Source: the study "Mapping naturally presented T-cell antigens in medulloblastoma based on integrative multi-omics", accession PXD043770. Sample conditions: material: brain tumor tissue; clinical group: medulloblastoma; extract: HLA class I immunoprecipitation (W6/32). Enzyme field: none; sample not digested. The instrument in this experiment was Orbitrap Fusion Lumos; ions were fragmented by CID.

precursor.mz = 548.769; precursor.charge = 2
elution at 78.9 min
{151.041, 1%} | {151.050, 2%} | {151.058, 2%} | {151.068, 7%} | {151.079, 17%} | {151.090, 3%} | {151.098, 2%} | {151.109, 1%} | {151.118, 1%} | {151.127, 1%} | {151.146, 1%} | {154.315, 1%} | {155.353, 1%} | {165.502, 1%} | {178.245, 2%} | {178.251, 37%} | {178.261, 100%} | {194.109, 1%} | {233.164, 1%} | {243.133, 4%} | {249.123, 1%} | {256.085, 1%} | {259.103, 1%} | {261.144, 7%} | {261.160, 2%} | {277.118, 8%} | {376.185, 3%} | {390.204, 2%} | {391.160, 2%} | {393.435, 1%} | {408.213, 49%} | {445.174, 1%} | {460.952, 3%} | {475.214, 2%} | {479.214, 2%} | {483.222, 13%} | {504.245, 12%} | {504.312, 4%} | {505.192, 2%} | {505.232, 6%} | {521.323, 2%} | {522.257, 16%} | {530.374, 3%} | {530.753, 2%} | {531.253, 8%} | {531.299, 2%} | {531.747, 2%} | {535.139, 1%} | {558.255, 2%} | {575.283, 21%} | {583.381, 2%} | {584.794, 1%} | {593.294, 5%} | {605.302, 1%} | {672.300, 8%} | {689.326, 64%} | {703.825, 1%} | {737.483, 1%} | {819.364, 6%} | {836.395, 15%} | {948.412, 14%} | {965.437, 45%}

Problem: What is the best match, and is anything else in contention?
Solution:
1. FLDQANFEL: 99%

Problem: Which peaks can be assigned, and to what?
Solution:
689.326 b6+
408.213 y3+
965.437 b8+
575.283 b5+
522.257 y4+
836.395 b7+
948.412 b8-NH3+
504.245 b4+
672.300 b6-NH3+
277.118 internal FE
261.144 y2+
819.364 b7-NH3+
505.232 y4-NH3+
593.294 y5+
243.133 y2-H2O+
376.185 b3+
390.204 y3-H2O+
558.255 b5-NH3+
261.160 b2+
391.160 internal NFE
249.123 internal FE-CO
233.164 a2+

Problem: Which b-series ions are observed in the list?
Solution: b2, b3, b4, b5, b6, b7 and b8.

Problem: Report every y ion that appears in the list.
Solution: y2, y3, y4 and y5.